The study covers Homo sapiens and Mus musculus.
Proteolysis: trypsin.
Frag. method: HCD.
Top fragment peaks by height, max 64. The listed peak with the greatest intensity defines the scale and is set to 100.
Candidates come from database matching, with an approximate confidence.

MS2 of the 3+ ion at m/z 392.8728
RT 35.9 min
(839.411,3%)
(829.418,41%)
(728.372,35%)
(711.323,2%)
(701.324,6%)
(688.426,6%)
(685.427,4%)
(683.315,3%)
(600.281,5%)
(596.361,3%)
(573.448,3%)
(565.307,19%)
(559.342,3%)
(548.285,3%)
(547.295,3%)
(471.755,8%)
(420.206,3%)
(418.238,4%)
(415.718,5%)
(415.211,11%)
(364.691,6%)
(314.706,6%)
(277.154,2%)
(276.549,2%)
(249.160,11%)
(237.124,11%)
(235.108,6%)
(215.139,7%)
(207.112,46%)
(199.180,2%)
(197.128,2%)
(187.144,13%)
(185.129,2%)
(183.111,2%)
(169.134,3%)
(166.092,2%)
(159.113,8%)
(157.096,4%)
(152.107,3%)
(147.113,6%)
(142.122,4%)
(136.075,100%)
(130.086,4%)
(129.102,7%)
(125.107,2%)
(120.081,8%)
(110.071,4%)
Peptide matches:
  AYLTYFRDK 0.99
Theoretical neutral mass: 1175.5975 Da | Mass error: -0.8 ppm
Explained peaks:
120.081 → imm(F)
129.102 → y1-H2O
130.086 → y1-NH3
136.075 → imm(Y)
147.113 → y1
187.144 → LT-CO internal
197.128 → LT-H2O internal
207.112 → a2
215.139 → LT internal
235.108 → b2
249.160 → YL-CO internal
277.154 → YL internal
364.691 → y5^2
415.211 → y6^2
418.238 → y3
471.755 → y7^2
547.295 → y4-H2O
548.285 → y4-NH3
565.307 → y4
728.372 → y5
829.418 → y6